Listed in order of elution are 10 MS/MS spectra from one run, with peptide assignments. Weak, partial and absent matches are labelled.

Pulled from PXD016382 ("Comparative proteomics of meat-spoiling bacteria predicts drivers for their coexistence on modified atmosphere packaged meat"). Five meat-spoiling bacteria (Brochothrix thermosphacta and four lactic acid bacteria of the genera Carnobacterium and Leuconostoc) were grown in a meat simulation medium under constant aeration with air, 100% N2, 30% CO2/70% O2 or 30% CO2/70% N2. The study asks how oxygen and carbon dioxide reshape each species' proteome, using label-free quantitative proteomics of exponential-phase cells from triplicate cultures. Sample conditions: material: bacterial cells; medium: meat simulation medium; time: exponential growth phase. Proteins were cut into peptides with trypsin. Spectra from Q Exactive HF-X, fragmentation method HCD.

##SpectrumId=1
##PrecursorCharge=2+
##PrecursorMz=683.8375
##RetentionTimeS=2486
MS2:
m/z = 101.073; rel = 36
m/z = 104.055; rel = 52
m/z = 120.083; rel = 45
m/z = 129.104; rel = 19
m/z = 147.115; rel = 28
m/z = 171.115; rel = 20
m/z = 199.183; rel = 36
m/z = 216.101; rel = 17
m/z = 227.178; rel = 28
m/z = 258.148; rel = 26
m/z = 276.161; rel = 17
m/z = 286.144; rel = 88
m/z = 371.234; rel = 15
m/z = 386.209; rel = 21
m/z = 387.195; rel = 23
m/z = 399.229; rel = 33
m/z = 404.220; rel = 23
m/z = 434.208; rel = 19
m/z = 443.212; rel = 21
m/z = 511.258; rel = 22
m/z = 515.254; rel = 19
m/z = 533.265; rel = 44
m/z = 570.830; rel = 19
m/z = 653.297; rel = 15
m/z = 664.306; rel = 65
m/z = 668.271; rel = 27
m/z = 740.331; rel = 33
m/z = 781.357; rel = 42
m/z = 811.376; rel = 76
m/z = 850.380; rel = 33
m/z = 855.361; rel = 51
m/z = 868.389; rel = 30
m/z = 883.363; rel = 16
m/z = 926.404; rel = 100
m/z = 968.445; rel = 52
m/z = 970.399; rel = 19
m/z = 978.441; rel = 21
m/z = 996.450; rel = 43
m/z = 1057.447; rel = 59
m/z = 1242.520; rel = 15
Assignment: GDIIIDGGN(+0.98)SNYK (prob. 95%)
From protein: Decarboxylating 6-phosphogluconate dehydrogenase (gnd, A0AB35G114)
Residues whose order the peaks leave open: G1-I3, G7-N9, S10-Y12
Assigned peaks:
b3: 286.144
y9: 968.445
y8: 855.361
y7: 740.331
b4: 399.229
y1: 147.115
a3: 258.148
y4: 511.258
y1-H2O: 129.104
a4: 371.234

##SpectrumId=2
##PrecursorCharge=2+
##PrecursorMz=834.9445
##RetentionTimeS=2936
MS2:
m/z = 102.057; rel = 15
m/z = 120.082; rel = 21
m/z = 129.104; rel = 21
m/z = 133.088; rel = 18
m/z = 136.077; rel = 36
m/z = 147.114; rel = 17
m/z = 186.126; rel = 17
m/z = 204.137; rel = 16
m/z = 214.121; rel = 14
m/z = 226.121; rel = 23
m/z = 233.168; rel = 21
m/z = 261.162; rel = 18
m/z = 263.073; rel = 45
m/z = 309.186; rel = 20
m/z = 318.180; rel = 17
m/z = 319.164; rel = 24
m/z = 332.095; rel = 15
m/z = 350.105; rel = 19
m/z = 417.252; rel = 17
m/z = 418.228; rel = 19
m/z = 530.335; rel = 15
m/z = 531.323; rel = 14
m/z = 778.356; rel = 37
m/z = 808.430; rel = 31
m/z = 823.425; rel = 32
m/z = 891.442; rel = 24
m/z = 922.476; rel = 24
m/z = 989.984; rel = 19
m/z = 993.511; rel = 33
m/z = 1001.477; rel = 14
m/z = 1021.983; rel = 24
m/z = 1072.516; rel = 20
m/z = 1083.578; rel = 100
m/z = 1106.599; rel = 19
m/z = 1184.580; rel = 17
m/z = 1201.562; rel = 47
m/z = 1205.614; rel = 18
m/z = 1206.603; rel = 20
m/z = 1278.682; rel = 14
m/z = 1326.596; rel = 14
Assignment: ATAFTALANPTVNSYK (prob. 90%)
Residues whose order the peaks leave open: A1-F4, T5-A6, P10-Y15
Assigned peaks:
Imm-Y: 136.077
y9: 993.511
y7: 808.430
y8: 922.476
b3-H2O: 226.121
Imm-F: 120.082
y1-H2O: 129.104
y10: 1106.599
y1: 147.114
y12: 1278.682

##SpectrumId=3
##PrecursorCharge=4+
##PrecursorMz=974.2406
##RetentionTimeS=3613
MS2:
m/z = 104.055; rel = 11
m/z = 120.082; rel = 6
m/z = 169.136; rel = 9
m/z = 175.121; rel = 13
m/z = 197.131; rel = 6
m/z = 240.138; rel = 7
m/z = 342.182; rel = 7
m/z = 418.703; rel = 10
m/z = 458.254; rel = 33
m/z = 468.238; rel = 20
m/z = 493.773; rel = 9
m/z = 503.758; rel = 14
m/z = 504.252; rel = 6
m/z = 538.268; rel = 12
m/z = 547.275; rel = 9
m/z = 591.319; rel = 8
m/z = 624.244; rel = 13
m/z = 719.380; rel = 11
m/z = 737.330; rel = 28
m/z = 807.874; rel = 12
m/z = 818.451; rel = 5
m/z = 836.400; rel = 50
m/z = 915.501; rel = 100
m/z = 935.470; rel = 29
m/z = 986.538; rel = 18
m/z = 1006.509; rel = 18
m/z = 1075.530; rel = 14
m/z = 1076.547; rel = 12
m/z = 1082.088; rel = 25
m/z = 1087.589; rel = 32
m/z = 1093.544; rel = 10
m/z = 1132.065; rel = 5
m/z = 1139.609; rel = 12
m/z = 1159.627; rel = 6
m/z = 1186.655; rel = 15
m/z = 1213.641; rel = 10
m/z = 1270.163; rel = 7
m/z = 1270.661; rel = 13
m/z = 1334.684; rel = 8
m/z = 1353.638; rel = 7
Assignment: DAHDNALVVASMENFDPVGIHTGDSIVTAPVQTLSDR via the M+2 peak (prob. 99%)
Residues whose order the peaks leave open: D1-A6, N14-F15, P17-I26, T33-D36
Assigned peaks:
y8: 915.501
b8: 836.400
y8++: 458.254
y10: 1087.589
b9: 935.470
b7: 737.330
y21++: 1082.088
b9++: 468.238
b10: 1006.509
y9: 986.538
y11: 1186.655
b10++: 503.758
b11-H2O: 1075.530
b6: 624.244
y1: 175.121
y24++ iso1: 1270.661
b11-H2O++: 538.268
y22++: 1139.609
b15++: 807.874
Imm-M: 104.055
y6: 719.380
b8++: 418.703
b11: 1093.544
y9++: 493.773
b11++: 547.275
int(PV-CO): 169.136
y5: 591.319
y25++: 1334.684
y24++: 1270.163
b26++: 1353.638
Imm-F: 120.082
int(PV): 197.131
y7: 818.451

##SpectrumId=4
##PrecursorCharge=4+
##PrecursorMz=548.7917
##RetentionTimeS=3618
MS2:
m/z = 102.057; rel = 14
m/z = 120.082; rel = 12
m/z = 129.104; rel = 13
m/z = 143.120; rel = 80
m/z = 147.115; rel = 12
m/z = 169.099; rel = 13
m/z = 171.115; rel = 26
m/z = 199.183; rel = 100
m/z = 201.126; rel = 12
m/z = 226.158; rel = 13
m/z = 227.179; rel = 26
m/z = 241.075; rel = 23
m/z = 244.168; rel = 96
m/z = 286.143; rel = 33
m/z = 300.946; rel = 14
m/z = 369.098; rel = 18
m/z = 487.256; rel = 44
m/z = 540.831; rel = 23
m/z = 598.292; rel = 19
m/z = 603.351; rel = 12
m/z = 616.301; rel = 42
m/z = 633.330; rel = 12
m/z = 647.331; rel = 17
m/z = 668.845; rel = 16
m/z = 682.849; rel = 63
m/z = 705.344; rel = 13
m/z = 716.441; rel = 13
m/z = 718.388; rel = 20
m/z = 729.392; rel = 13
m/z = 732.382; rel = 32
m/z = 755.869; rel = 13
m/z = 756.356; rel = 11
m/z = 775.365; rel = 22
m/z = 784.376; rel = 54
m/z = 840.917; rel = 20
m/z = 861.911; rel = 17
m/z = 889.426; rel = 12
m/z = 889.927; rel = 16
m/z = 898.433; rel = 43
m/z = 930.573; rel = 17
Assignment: no peptide assigned

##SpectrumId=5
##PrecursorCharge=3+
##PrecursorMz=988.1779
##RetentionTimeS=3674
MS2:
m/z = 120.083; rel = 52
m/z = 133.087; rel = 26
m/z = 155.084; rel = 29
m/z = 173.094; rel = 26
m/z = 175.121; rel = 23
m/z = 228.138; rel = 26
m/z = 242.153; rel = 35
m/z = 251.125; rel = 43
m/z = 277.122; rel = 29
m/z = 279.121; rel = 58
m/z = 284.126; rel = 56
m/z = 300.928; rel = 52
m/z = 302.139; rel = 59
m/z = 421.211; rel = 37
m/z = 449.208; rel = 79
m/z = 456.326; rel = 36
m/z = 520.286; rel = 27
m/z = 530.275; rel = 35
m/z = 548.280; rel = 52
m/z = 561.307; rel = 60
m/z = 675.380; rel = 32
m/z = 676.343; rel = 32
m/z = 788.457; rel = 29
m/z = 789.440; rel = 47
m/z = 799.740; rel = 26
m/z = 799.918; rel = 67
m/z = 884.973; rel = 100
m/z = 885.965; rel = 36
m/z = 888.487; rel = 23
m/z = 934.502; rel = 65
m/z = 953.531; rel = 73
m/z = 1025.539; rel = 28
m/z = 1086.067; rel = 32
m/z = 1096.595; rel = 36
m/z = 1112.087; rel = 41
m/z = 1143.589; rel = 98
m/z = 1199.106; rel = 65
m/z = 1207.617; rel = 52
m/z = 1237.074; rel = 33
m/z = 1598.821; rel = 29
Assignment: ATEFVQN(+0.98)GM(+15.99)VVGIGSGSTIAHVIDSLGER via the M+1 peak (prob. 90%)
From protein: Ribose-5-phosphate isomerase A (rpiA, A0ABS7V1B4)
Residues whose order the peaks leave open: A1-T2, G8-V10, G12-I13, G14-I19, V22-I23, S25-E28
Assigned peaks:
y18++: 884.973
b23++: 1143.589
b4: 449.208
y16++: 799.918
y24-NH3++: 1199.106
y19++: 934.502
y5: 561.307
b3: 302.139
b3-H2O: 284.126
Imm-F: 120.083
y24++: 1207.617
b5: 548.280
a4: 421.211
y10: 1096.595
b5-H2O: 530.275
b6: 676.343
y22++: 1086.067
y16: 1598.821
b2-H2O: 155.084
int(EF): 277.122
y9: 1025.539
a5: 520.286
b2: 173.094
int(VQ): 228.138
y8: 888.487
y1: 175.121

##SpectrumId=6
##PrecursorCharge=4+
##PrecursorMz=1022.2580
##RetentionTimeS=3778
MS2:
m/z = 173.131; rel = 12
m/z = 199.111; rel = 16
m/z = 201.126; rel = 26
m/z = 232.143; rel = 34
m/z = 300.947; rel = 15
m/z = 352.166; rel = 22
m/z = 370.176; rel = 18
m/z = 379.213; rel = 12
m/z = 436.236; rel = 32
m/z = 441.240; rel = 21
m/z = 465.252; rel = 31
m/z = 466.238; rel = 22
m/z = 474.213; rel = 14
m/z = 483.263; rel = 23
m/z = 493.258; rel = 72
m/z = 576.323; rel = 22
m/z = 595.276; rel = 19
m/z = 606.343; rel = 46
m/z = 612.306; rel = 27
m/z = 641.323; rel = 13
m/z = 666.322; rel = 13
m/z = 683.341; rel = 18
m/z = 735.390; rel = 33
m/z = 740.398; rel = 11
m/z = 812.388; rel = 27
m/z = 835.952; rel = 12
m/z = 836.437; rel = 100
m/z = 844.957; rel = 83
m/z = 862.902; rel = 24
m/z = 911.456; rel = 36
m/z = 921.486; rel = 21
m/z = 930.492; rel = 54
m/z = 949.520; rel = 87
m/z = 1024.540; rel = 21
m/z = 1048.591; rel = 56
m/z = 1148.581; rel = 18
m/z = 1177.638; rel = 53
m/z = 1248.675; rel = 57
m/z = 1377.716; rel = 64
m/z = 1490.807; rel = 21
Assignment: GNPTLEAEVITELGGFGRGMVPSGASTGEHEAVELRDGDK via the M+3 peak (prob. 60%)
Assigned peaks:
y9-NH3++: 493.258
b9: 911.456
b5-H2O: 465.252
b8: 812.388
b6: 612.306
b5: 483.263
b4-H2O: 352.166
b5-NH3: 466.238
b10: 1024.540
b18++: 921.486
int(PTLE): 441.240
b6-NH3: 595.276
b7: 683.341
b23-NH3++: 1148.581
b4: 370.176
int(PTLEAE): 641.323
b7-NH3: 666.322

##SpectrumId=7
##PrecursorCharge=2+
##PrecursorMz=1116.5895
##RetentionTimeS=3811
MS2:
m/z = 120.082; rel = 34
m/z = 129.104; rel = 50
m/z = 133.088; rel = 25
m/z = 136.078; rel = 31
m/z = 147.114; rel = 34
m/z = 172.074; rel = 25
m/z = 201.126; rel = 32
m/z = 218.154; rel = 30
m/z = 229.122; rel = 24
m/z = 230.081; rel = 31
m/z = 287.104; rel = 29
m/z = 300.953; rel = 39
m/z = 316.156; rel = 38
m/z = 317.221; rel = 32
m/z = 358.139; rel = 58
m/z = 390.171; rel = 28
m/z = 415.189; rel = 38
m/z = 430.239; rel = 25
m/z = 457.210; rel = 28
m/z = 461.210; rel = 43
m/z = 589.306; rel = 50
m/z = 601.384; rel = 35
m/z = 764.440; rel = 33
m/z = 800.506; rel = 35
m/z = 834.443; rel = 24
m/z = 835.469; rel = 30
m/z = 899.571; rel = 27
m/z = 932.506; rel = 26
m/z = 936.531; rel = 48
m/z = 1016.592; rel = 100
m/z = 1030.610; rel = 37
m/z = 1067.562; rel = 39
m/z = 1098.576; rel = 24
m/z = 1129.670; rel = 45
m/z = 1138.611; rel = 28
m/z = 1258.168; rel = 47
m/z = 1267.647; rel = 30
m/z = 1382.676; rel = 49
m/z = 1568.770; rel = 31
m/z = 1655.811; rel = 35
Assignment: none found

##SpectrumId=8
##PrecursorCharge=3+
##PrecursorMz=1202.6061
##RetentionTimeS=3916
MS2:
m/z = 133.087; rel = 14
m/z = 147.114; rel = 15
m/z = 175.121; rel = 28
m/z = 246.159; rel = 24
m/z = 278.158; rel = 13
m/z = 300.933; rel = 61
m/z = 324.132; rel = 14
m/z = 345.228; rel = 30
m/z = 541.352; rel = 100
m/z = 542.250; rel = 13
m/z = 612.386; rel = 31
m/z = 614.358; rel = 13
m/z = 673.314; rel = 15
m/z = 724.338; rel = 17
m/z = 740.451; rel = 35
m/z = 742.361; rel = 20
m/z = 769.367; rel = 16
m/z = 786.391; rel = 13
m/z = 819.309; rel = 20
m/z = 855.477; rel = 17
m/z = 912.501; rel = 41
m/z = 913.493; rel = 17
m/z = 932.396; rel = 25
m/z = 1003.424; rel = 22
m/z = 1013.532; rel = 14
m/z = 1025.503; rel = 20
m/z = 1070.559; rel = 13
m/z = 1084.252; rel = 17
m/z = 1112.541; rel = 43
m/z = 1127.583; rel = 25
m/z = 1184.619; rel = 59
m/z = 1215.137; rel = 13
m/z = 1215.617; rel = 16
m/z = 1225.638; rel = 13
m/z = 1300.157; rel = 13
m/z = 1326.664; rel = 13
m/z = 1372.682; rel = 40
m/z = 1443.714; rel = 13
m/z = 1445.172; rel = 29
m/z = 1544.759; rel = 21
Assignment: AAEESSEDIASAISGADMIVITAGMGGGTGN(+0.98)GAAPVVAR via the M+1 peak (prob. 90%)
Residues whose order the peaks leave open: A1-D8, S11-I21, G24-M25, G32-A33, P35-V36
Assigned peaks:
y5: 541.352
y14: 1184.619
y10: 912.501
y16: 1372.682
y8: 740.451
y6: 612.386
y3: 345.228
y1: 175.121
y13: 1127.583
b9: 932.396
y2: 246.159
b10: 1003.424
y18: 1544.759
b8: 819.309
y9: 855.477
y11: 1013.532
y17: 1443.714
y12: 1070.559

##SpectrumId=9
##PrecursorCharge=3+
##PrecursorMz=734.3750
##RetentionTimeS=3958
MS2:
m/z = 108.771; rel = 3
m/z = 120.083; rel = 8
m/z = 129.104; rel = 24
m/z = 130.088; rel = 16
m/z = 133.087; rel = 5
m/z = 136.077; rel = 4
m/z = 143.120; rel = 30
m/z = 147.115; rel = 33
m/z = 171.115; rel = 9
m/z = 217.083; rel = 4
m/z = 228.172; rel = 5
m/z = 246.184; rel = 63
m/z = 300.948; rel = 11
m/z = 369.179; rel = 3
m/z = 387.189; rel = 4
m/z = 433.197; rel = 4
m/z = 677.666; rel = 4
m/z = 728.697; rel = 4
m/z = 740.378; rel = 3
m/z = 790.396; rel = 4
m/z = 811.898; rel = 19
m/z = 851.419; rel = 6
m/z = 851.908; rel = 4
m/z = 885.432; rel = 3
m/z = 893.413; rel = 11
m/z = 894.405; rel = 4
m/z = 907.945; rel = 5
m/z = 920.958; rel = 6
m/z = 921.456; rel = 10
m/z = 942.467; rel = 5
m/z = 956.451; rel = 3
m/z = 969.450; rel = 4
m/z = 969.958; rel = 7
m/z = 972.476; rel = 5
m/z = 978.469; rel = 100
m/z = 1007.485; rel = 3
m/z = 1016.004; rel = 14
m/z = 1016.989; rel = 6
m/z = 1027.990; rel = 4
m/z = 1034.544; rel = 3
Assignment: unidentified

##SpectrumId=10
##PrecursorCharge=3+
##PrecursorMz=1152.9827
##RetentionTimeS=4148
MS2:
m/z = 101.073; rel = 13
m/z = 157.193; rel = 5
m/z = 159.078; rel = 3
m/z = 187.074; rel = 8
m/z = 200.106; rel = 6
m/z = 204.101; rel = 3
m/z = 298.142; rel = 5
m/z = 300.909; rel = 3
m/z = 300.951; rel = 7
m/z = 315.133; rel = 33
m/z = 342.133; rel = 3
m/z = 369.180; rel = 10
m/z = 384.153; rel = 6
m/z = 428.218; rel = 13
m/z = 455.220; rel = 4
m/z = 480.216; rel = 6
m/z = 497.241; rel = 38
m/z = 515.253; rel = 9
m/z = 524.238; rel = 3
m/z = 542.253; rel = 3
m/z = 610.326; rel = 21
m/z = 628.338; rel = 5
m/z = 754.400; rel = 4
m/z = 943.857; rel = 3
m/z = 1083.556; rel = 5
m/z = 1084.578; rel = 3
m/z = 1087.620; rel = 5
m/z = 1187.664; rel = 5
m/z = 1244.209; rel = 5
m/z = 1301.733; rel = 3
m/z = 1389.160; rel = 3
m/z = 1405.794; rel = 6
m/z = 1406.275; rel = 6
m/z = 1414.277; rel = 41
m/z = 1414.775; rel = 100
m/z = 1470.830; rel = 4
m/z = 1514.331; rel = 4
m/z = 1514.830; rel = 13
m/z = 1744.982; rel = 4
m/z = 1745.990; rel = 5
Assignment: DAQLSIPEDLSIVTIDGTDLTQ(+0.98)LTRPILTSTK via the M+1 peak (prob. 90%)
From protein: LacI family DNA-binding transcriptional regulator (KII88_07540, A0AB35G0J1)
Residues whose order the peaks leave open: D1-A2, P7-E8, S11-I12, V13-D16, G17-K32
Assigned peaks:
y26++: 1414.775
b5-H2O: 497.241
b3: 315.133
b6-H2O: 610.326
b4: 428.218
Imm-Q: 101.073
y28++: 1514.830
b5: 515.253
b2: 187.074
y26-NH3++: 1406.275
y26-H2O++: 1405.794
int(AQ): 200.106
y22++: 1187.664
y16: 1745.990
y20++: 1087.620
b6: 628.338
y23++: 1244.209
int(IPED): 455.220
y24++: 1301.733
int(PED): 342.133
int(PEDLS): 542.253
a2: 159.078